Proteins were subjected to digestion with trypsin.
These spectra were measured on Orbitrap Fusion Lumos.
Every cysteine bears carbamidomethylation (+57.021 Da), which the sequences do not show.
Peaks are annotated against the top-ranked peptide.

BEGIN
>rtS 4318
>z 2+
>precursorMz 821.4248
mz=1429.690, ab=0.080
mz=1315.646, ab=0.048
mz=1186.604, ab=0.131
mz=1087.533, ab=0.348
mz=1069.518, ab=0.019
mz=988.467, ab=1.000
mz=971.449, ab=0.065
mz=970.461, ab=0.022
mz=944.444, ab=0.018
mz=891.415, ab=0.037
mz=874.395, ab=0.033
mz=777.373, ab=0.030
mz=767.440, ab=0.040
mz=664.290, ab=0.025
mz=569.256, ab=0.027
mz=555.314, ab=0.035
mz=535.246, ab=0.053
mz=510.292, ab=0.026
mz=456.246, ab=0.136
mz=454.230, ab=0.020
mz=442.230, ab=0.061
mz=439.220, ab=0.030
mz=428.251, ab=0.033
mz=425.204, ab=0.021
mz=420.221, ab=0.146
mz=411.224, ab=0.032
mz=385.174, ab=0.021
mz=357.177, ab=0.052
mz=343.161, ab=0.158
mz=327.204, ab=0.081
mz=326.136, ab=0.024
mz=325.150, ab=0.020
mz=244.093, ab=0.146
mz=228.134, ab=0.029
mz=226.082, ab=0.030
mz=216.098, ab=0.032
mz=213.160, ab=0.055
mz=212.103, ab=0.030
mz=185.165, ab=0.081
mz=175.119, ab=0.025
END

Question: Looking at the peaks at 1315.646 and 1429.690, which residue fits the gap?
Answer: Spacing 114.044 -> asparagine (N), residue mass 114.043.

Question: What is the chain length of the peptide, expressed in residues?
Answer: 15 amino acid residues.

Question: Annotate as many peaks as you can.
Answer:
y1 175.12
y4 420.22
y5 535.25
y6 664.29
y7 777.37
y8 891.42
y9 988.47
y10 1087.53
y11 1186.60
y12 1315.65
y13 1429.69
b2 213.16
b3 327.20
b4 456.25
b5 555.31
y8-NH3 874.40
y9-H2O 970.46
y9-NH3 971.45
y10-H2O 1069.52
b4-NH3 439.22
a2 185.17
a4 428.25
int PN 212.10
int NE-CO 216.10
int NE-H2O 226.08
int IN 228.13
int NE 244.09
int NEV-H2O 325.15
int NEV 343.16
int INE 357.18
int NEVV 442.23
int PNLE 454.23
int PNLED 569.26

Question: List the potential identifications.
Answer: {"VINEVVPNLEDTSGR": "almost certain, 99%"}

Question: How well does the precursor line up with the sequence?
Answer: The computed m/z is 821.4258; the error is therefore -1.2 ppm.